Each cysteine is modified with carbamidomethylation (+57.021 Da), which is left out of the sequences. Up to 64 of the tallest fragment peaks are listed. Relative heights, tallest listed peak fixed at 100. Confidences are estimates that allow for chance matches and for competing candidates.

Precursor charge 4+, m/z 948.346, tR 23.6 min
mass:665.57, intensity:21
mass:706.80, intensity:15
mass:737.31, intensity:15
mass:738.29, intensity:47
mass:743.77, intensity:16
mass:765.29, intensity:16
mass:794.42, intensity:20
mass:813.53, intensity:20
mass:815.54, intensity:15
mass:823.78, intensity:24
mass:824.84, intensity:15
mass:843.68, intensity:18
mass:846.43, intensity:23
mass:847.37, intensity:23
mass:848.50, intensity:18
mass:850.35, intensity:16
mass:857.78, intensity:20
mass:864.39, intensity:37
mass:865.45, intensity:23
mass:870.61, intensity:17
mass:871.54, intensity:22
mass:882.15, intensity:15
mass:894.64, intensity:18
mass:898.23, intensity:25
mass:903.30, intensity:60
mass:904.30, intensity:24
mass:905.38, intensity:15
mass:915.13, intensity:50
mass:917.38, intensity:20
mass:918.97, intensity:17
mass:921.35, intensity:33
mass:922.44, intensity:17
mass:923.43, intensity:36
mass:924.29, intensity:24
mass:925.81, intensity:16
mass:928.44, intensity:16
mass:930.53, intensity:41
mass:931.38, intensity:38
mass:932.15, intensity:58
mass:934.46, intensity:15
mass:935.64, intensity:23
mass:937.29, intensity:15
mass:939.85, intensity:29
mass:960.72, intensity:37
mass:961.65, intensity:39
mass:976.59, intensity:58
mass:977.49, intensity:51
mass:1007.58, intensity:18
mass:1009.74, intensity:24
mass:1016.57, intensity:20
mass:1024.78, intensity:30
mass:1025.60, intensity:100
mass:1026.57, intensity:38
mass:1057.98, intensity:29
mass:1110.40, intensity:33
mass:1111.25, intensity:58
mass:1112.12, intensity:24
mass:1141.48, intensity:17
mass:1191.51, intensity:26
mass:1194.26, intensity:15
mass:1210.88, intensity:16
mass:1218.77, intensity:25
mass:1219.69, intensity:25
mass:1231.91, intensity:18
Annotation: 1025.60 (y15^2), 976.59 (y23^3), 864.39 (b8), 923.43 (y22^3), 1110.40 (y17^2), 847.37 (b8-NH3), 865.45 (b8 M+1), 871.54 (b16^2), 765.29 (b7)
Top candidate: VNSCCGSVCSDQGCGLEN(+0.98)CCRPSCCQTTCCR
Probability correct: 0.45
Other contenders: VNSCCGSVCSDQGCGLENCCRPSCCQ(+0.98)TTCCR [0.25]; VNSCCGSVCSDQGCGLENCCRPSCCQTTCCR selected as M+1 [0.05]; something else [0.25]
Precursor neutral mass: 3789.355 Da

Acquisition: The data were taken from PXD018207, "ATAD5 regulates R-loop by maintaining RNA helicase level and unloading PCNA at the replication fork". Organism: Homo sapiens. HEK293T nuclear extracts, Strep-Tactin pull-down of Strep-tagII-ATAD5, desthiobiotin elution, SDS-PAGE, in-gel trypsin digestion; EASY-nLC 1200 with PepMap C18 column, Orbitrap Fusion Lumos MS/MS. Experimental condition: strain: HEK293T; material: nuclear extract; extract: Strep-Tactin pull-down. Proteins were proteolysed with trypsin. MS/MS on Orbitrap Fusion Lumos, fragmentation by CID. MS2 resolution: low (0.5 m/z tolerance).